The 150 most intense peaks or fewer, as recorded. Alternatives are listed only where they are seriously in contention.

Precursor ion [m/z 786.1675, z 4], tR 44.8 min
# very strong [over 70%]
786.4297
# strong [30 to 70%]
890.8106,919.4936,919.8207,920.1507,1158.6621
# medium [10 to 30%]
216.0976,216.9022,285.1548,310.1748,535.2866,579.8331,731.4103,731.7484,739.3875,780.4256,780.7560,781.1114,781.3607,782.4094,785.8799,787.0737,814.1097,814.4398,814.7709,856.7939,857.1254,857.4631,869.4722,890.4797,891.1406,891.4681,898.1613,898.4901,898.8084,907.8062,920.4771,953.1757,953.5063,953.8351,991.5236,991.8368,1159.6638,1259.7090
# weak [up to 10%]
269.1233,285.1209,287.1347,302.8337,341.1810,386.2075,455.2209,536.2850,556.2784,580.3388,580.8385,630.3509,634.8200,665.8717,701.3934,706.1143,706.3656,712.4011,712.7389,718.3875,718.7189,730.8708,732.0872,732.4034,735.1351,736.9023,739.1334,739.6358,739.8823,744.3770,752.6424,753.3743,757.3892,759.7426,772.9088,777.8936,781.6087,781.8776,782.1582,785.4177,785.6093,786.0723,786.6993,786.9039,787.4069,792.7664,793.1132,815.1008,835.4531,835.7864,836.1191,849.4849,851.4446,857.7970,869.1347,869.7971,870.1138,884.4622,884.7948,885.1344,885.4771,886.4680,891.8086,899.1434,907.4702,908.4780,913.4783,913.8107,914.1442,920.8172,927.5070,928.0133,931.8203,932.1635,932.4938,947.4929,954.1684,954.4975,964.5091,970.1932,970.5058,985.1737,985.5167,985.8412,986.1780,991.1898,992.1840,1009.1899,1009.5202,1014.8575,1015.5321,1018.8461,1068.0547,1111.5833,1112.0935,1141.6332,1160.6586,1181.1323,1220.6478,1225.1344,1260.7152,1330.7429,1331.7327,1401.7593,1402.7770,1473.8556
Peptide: VANTSTQTM(+15.99)GPR(+28.03)PAAAAAAATPAVRTVPQYK [0.70]; alternatively VANTSTQTMGP(+15.99)R(+28.03)PAAAAAAATPAVRTVPQYK [0.10]
Neutral mass: 3140.641 Da
Identified fragments for the leading candidate: 310.17 y2 | 535.29 y4 | 1158.66 y10 | 579.83 y10 2+ | 1259.71 y11 | 630.35 y11 2+ | 1330.74 y12 | 665.87 y12 2+ | 1401.76 y13 | 701.39 y13 2+ | 736.90 y14 2+ | 927.51 y19 2+ | 712.40 y21 3+ | 731.41 y22 3+ | 780.43 y23 3+ | 1220.65 y24 2+ | 814.11 y24 3+ | 856.79 y25 3+ | 890.48 y26 3+ | 919.49 y27 3+ | 953.18 y28 3+ | 991.19 y29 3+ | 1014.86 y30 3+ | 285.15 b3 | 386.21 b4 | 718.39 y6-NH3 | 1141.63 y10-NH3 | 455.22 b5-H2O | 556.28 b6-H2O | 216.10 internal NT | 269.12 internal ANT-H2O | 287.13 internal ANT | 341.18 internal AATP | 536.29 y4 isotope | 580.34 y10 2+ isotope | 580.84 y10 2+ 2nd isotope | 712.74 y21 3+ isotope | 731.75 y22 3+ isotope | 732.09 y22 3+ 2nd isotope | 780.76 y23 3+ isotope | 814.44 y24 3+ isotope | 814.77 y24 3+ 2nd isotope | 815.10 y24 3+ 3rd isotope | 857.13 y25 3+ isotope | 857.46 y25 3+ 2nd isotope | 857.80 y25 3+ 3rd isotope | 890.81 y26 3+ isotope | 891.14 y26 3+ 2nd isotope | 891.47 y26 3+ 3rd isotope | 919.82 y27 3+ isotope | 920.15 y27 3+ 2nd isotope | 920.48 y27 3+ 3rd isotope | 928.01 y19 2+ isotope | 953.51 y28 3+ isotope | 953.84 y28 3+ 2nd isotope | 954.17 y28 3+ 3rd isotope | 991.52 y29 3+ isotope | 1159.66 y10 isotope | 1160.66 y10 2nd isotope | 1260.72 y11 isotope

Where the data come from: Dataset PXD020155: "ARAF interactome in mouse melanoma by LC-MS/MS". Sample source (organism): Mus musculus. Conditions of this sample: strain: NRAS-mutated mouse melanoma cells; material: cultured melanoma cells; medium: HAM F-12 with 10% fetal bovine serum; extract: anti-ARAF immunoprecipitation, on-bead tryptic digest. Digestion enzyme: trypsin. Recorded with HCD fragmentation (instrument: Q Exactive HF-X).